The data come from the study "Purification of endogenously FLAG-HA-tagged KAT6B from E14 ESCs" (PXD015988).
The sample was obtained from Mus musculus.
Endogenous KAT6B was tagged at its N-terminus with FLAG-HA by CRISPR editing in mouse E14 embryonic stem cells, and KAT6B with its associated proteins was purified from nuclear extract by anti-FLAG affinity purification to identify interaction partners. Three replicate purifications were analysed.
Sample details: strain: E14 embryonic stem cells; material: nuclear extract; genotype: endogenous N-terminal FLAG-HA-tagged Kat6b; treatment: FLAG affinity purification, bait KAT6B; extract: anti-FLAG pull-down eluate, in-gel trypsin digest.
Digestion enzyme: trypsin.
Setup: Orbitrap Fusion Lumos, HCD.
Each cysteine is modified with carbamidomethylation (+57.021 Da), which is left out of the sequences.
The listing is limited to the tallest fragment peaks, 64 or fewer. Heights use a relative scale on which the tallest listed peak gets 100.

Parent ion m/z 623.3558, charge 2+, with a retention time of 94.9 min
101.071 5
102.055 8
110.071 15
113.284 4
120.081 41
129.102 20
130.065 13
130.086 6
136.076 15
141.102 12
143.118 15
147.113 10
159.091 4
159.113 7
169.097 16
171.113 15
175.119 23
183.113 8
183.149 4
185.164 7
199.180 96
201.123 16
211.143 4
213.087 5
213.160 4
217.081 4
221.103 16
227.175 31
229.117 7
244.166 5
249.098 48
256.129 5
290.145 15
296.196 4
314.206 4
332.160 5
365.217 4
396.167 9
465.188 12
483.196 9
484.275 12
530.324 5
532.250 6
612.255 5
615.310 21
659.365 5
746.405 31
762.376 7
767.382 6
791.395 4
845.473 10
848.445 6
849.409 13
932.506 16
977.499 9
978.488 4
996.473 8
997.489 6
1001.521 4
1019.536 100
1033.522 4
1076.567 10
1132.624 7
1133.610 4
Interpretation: IISSVSELLER (firm)
Molecular formula: C54H96N14O19
Monoisotopic mass: 1244.6976 Da
Share of listed intensity explained: 40%
Bonds covered: 7 of 10
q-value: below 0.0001
Peak identities:
- 175.119: y1
- 530.324: y4
- 746.405: y6
- 845.473: y7
- 932.506: y8
- 1019.536: y9
- 1132.624: y10
- 227.175: b2
- 314.206: b3
- 1001.521: y9-H2O
- 296.196: b3-H2O
- 199.180: a2
- 102.055: imm E